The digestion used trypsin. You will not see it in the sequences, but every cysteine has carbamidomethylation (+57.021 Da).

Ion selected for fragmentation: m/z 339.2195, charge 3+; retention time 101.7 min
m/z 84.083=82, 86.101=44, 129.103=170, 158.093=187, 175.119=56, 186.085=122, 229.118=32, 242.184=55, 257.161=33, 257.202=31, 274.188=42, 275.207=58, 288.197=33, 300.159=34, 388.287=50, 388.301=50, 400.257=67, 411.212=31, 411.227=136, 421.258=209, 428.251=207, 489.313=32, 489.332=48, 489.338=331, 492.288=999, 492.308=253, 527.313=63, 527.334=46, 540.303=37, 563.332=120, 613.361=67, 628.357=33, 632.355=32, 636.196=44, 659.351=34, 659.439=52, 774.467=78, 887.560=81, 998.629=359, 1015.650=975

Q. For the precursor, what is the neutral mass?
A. Evaluating 3 × (m/z − 1.00728) gives 1014.637 Da.

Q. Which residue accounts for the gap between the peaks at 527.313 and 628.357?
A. Spacing 101.044 -> threonine (T), residue mass 101.048.

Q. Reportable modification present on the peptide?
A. None to report.

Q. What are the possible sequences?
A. KLDAVTLKK (confidence 99%)

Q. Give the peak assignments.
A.
y2 275.207
y3 388.287
y4 489.338
y6 659.439
y7 774.467
y8 887.560
b2 242.184
b4 428.251
b5 527.313
b6 628.357
y1-18 129.103
b4-17 411.227
parent 1015.650

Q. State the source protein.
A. Sodium:calcium antiporter (HGK51_00605, A0ABD7CBC3, Helicobacter pylori), residues 174 to 182; it is shared, with other genes numbering 7.

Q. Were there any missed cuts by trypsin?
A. The missed-cleavage count is 2, with no cut after K1 and K8.

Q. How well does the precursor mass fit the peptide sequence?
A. Calculated m/z: 339.2219; error: -6.9 ppm.

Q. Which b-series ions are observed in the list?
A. b2, b4, b5 and b6.